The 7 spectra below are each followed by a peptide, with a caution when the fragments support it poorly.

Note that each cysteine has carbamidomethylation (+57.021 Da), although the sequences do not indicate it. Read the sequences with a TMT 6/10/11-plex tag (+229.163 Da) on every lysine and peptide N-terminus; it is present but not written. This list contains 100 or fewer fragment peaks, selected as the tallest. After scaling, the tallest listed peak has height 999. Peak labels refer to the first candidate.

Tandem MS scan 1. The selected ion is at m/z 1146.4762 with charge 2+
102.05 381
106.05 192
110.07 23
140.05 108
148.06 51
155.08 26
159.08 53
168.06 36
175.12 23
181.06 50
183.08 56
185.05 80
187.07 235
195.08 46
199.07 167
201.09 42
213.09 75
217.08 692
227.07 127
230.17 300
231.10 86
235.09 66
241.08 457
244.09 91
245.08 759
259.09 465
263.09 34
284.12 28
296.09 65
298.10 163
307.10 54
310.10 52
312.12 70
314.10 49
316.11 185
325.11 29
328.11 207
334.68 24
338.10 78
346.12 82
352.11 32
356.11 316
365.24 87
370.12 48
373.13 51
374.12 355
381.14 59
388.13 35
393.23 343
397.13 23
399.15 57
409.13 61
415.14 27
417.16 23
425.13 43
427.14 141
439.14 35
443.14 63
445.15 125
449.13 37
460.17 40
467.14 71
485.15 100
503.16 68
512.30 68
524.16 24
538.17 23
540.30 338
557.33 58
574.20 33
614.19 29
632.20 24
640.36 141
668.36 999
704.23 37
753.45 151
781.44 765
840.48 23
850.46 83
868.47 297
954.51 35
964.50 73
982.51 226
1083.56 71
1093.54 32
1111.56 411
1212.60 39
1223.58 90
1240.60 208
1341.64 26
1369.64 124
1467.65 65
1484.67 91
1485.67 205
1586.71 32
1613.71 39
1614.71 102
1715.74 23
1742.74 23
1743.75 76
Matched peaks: [(106.05, "y1 +S"), (235.09, "y2 +E"), (393.23, "b1 +Y"), (540.30, "b2 +F"), (668.36, "b3 +Q"), (781.44, "b4 +I"), (868.47, "b5 +S"), (982.51, "b6 +N"), (1111.56, "b7 +E"), (1240.60, "b8 +E"), (1369.64, "b9 +E"), (1484.67, "b10 +D"), (1613.71, "b11 +E"), (1742.74, "b12 +E"), (217.08, "y2-H2O"), (346.12, "y3-H2O"), (850.46, "b5-H2O"), (964.50, "b6-H2O"), (1093.54, "b7-H2O"), (1223.58, "b8-NH3"), (365.24, "a1"), (512.30, "a2"), (640.36, "a3"), (753.45, "a4"), (840.48, "a5"), (954.51, "a6"), (1083.56, "a7"), (1212.60, "a8"), (1341.64, "a9"), (159.08, "internal AD-CO"), (183.08, "internal EA-H2O"), (187.07, "internal AD"), (201.09, "internal EA"), (227.07, "internal ED-H2O"), (231.10, "internal EE-CO"), (241.08, "internal EE-H2O"), (244.09, "internal NE"), (245.08, "internal ED"), (259.09, "internal EE"), (298.10, "internal EAD-H2O"), (316.11, "internal EAD"), (356.11, "internal EED-H2O"), (370.12, "internal EEE-H2O"), (373.13, "internal NEE"), (374.12, "internal EED"), (388.13, "internal EEE"), (445.15, "internal DEEA"), (460.17, "internal SNEE"), (503.16, "internal EEED"), (102.05, "immonium E"), (230.17, "tag ion")]
Suggested sequence: YFQISNEEEDEEADEES
Reliability: almost certain
Error: -2.7 ppm
Explained intensity: 78%

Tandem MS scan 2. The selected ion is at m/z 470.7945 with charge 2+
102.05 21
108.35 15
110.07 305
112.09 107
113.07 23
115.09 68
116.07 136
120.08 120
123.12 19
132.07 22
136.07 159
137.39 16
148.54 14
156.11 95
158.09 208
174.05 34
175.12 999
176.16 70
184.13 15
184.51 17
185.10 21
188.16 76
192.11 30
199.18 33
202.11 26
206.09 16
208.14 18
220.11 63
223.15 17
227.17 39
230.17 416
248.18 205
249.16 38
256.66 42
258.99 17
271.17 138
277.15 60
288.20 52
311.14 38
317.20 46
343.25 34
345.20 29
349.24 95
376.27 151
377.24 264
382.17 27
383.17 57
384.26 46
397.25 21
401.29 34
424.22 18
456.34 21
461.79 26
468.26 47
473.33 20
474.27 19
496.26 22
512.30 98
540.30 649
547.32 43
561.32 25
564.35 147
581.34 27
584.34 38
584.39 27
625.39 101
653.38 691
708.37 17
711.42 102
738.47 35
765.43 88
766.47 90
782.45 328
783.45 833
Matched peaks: no assignments
Suggested sequence: no peptide assigned

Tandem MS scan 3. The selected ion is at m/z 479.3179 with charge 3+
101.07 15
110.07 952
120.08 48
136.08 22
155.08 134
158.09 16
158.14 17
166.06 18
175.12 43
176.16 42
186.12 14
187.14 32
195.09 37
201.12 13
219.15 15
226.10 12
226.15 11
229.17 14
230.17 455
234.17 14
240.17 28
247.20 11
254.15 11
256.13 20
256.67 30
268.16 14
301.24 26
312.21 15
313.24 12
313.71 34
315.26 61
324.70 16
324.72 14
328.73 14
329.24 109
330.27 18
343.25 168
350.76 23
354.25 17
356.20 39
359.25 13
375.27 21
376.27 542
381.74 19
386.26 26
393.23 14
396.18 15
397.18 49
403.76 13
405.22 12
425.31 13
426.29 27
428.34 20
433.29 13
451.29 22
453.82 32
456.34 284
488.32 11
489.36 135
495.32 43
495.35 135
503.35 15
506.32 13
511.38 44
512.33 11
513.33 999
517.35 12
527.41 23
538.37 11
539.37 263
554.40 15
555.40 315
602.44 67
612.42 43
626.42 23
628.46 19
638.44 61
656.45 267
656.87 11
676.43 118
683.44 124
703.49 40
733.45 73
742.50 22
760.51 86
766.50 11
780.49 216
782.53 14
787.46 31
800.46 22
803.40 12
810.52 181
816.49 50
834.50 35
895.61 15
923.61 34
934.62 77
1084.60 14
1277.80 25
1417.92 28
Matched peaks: [(376.27, "y1 +K"), (513.33, "y2 +H"), (626.42, "y3 +I"), (313.71, "y3(2+)"), (683.44, "y4 +G"), (780.49, "y5 +P"), (343.25, "b1 +I"), (456.34, "b2 +L"), (555.40, "b3 +V"), (656.45, "b4 +T"), (810.52, "b6 +PG"), (923.61, "b7 +I"), (359.25, "y1-NH3"), (495.32, "y2-H2O"), (638.44, "b4-H2O"), (315.26, "a1"), (428.34, "a2"), (527.41, "a3"), (628.46, "a4"), (782.53, "a6"), (895.61, "a7"), (155.08, "internal PG"), (201.12, "internal VT"), (256.13, "internal TPG"), (268.16, "internal PGI"), (405.22, "internal PGIH"), (110.07, "immonium H"), (230.17, "tag ion")]
Suggested sequence: ILVTPGIHK
Reliability: almost certain
Error: -0.7 ppm
Explained intensity: 67%

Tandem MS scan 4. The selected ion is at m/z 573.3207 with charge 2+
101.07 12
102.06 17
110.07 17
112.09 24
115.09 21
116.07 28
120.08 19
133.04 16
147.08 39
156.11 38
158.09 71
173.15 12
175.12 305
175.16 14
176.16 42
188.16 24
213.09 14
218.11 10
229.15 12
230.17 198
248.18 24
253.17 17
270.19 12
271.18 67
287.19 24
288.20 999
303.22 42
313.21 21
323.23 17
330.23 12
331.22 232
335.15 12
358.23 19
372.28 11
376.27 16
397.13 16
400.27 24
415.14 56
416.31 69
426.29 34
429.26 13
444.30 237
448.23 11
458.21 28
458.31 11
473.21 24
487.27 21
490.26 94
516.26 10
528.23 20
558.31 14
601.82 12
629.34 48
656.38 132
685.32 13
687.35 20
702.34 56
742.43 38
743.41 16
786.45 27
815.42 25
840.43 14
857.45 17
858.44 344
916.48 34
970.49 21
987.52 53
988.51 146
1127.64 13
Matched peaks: [(175.12, "y1 +R"), (288.20, "y2 +I"), (490.26, "y4 +SD"), (702.34, "y6 +PD"), (815.42, "y7 +I"), (331.22, "b1 +T"), (444.30, "b2 +I"), (656.38, "b4 +PD"), (743.41, "b5 +S"), (858.44, "b6 +D"), (158.09, "y1-NH3"), (270.19, "y2-H2O"), (271.18, "y2-NH3"), (685.32, "y6-NH3"), (426.29, "b2-H2O"), (840.43, "b6-H2O"), (303.22, "a1"), (416.31, "a2"), (213.09, "internal PD"), (415.14, "internal PDSD"), (528.23, "internal PDSDI"), (112.09, "immonium R-NH3"), (230.17, "tag ion")]
Suggested sequence: TIPDSDIR
Reliability: highly likely
Error: -2.0 ppm
Explained intensity: 74%

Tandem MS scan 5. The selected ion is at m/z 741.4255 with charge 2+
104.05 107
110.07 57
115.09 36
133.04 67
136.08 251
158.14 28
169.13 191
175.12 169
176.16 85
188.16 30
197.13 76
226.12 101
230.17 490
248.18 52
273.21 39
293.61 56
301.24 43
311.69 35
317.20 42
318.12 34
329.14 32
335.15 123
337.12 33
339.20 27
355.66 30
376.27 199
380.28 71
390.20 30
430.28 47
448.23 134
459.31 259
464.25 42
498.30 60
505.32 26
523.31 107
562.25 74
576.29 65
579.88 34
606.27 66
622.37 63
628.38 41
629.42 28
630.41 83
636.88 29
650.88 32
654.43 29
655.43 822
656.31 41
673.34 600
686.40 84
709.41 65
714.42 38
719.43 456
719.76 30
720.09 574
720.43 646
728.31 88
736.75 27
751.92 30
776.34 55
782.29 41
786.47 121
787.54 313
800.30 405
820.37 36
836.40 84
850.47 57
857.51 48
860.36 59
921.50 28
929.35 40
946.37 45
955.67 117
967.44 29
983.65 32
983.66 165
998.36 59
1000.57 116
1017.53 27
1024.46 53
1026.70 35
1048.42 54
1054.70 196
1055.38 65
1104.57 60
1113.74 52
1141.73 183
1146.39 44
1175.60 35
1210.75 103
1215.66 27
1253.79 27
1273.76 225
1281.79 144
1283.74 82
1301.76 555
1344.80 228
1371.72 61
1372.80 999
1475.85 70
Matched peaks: no assignments
Suggested sequence: unassigned

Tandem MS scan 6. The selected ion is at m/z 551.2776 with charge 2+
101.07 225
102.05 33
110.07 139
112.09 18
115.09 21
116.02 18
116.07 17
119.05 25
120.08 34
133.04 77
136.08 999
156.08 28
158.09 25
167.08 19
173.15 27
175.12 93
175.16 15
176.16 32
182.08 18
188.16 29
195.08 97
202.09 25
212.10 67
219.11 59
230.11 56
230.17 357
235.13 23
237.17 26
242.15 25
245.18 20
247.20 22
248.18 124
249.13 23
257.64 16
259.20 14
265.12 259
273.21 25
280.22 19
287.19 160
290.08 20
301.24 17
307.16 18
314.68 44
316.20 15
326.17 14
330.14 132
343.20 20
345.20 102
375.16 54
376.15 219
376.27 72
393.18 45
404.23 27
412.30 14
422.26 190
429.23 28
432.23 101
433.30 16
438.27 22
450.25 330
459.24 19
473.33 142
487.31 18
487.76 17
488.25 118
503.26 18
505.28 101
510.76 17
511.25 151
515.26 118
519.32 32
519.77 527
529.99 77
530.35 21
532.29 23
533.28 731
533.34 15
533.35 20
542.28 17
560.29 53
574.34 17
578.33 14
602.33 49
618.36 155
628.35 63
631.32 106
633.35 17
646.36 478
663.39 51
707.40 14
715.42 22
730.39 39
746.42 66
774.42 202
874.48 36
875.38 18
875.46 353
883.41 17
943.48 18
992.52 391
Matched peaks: no assignments
Suggested sequence: no reliable match

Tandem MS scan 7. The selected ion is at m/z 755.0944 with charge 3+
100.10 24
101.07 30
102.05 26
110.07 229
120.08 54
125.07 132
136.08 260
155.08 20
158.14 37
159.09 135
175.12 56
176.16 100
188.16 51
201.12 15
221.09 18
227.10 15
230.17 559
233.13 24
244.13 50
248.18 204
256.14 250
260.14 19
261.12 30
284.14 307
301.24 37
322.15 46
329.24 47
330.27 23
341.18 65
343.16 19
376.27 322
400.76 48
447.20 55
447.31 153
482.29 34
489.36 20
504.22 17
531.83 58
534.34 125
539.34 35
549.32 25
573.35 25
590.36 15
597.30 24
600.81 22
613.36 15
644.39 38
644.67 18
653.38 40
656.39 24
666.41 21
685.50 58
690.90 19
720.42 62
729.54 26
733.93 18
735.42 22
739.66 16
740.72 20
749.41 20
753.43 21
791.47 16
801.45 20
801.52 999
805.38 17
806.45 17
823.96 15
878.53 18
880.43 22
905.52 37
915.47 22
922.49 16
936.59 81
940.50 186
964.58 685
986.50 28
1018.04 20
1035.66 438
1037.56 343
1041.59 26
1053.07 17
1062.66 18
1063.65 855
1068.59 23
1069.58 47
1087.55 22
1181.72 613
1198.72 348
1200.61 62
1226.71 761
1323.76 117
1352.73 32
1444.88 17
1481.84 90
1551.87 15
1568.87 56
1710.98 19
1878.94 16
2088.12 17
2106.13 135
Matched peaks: [(376.27, "y1 +K"), (447.31, "y2 +A"), (534.34, "y3 +S"), (940.50, "y6 +WYG"), (1037.56, "y7 +P"), (1200.61, "y8 +Y"), (600.81, "y8(2+)"), (329.24, "b1 +V"), (801.52, "b3 +KD"), (964.58, "b4 +Y"), (1063.65, "b5 +V"), (1226.71, "b6 +Y"), (1323.76, "b7 +P"), (573.35, "y4-H2O"), (922.49, "y6-H2O"), (653.38, "b7-H2O(2+)"), (301.24, "a1"), (936.59, "a4"), (1035.66, "a5"), (1198.72, "a6"), (221.09, "internal YG"), (233.13, "internal YP-CO"), (256.14, "internal PW-CO"), (261.12, "internal YP"), (284.14, "internal PW"), (447.20, "internal YPW"), (504.22, "internal PWYG"), (735.42, "internal KDYV"), (136.08, "immonium Y"), (159.09, "immonium W"), (230.17, "tag ion")]
Suggested sequence: VKDYVYPWYGSAK
Reliability: almost certain
Error: -1.9 ppm
Explained intensity: 69%

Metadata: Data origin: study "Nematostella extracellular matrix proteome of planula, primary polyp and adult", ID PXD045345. Sample species: Nematostella vectensis. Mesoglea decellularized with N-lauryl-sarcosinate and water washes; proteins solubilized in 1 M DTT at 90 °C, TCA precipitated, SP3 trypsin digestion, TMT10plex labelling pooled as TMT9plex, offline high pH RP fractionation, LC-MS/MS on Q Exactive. Cleaved with trypsin. MS used: Q Exactive.